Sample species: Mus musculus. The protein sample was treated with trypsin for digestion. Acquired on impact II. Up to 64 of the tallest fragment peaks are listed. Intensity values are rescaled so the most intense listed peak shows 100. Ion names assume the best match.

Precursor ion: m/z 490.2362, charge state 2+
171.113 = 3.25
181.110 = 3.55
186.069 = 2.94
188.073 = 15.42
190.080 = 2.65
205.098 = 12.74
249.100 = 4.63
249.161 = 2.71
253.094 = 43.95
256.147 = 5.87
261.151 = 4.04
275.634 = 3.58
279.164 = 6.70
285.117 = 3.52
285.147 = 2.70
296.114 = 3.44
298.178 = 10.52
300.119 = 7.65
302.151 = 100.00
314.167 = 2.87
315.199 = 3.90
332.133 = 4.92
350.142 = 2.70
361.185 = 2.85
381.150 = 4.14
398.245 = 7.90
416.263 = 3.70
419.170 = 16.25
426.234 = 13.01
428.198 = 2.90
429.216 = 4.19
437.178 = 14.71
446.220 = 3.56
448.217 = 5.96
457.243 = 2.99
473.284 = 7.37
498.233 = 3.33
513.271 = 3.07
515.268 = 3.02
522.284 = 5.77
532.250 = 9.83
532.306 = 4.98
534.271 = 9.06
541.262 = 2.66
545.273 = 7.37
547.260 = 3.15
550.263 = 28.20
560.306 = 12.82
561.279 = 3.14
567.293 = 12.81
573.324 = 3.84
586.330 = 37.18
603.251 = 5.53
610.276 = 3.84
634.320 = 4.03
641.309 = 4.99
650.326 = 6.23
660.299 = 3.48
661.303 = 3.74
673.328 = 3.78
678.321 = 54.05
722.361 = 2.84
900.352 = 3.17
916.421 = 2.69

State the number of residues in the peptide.
Length: 8 residues.

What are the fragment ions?
205.098 (y1); 302.151 (y2); 253.094 (b2); 350.142 (b3); 437.178 (b4); 550.263 (b5); 275.634 (b5++); 678.321 (b6); 332.133 (b3-H2O); 419.170 (b4-H2O); 532.250 (b5-H2O); 661.303 (b6-NH3); 650.326 (a6); 298.178 (internal-PSL); 300.119 (internal-DPS); 426.234 (internal-PSLQ)

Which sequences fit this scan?
HDPSLQPW (confidence 99%)